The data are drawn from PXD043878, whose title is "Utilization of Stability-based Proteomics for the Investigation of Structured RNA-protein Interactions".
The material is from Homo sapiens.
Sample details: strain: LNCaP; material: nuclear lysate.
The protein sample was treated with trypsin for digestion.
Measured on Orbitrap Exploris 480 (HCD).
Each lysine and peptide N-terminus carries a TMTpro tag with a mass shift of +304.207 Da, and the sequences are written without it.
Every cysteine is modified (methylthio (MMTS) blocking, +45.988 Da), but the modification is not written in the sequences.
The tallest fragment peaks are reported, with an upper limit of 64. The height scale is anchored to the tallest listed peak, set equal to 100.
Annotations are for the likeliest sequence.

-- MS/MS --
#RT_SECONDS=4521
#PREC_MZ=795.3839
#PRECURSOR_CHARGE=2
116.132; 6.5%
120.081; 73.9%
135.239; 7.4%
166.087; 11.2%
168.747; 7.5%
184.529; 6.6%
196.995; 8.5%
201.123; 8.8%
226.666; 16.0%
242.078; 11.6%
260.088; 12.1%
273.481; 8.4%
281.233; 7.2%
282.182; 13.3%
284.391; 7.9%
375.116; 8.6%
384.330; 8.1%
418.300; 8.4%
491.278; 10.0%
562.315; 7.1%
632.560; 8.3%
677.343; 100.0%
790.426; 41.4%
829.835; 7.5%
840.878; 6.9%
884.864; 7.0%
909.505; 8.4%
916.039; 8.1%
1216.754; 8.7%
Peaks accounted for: {"120.081": "imm(F)", "166.087": "y1", "242.078": "internal DSG-H2O", "260.088": "internal DSG", "375.116": "internal DSGD", "491.278": "b2", "562.315": "b3", "677.343": "b4", "790.426": "b5"}
Proposed peptide: GEADLFDSGDIF [0.60]
Measured neutral mass: 1588.753 Da